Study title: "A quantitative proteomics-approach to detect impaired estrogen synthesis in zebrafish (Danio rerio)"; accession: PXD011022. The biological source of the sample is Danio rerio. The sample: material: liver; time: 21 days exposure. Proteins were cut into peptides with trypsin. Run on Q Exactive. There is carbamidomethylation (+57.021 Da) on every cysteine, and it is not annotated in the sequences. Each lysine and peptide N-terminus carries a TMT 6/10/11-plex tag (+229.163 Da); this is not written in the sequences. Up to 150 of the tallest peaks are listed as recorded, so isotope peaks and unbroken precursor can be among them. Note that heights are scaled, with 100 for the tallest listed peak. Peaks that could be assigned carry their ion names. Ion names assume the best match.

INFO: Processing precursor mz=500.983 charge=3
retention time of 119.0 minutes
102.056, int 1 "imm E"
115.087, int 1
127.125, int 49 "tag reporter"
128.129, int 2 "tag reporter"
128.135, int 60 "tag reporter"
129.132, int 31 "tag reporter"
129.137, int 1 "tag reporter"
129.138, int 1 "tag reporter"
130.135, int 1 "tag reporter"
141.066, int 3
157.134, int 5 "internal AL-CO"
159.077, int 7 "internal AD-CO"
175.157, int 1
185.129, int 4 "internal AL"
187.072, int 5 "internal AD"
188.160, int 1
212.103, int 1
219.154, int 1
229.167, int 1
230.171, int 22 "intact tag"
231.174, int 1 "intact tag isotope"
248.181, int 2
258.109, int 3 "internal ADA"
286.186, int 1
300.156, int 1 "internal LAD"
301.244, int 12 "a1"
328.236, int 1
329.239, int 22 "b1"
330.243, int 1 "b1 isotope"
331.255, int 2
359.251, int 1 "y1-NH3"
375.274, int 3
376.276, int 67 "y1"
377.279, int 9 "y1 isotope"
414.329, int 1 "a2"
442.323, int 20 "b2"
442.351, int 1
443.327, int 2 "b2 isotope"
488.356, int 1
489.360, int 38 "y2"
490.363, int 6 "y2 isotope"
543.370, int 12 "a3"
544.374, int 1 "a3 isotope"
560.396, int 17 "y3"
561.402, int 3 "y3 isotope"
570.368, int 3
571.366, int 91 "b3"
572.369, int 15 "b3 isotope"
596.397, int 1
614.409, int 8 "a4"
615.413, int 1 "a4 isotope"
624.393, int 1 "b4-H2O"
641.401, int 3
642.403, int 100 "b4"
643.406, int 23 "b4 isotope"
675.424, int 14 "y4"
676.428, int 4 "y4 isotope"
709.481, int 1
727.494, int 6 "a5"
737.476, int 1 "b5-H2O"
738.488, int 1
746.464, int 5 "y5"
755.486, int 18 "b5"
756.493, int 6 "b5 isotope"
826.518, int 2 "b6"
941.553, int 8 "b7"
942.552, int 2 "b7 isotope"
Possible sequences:
#1 VLEALADALK (high)
Molecular formula: C63[13C]8H123N13[15N]2O19
Calculated mass: 1499.9329 Da
Share of listed intensity explained: 96%
Bond coverage: 9 of 9
Neutral mass: 1499.927 Da
Residues whose order the peaks leave open: none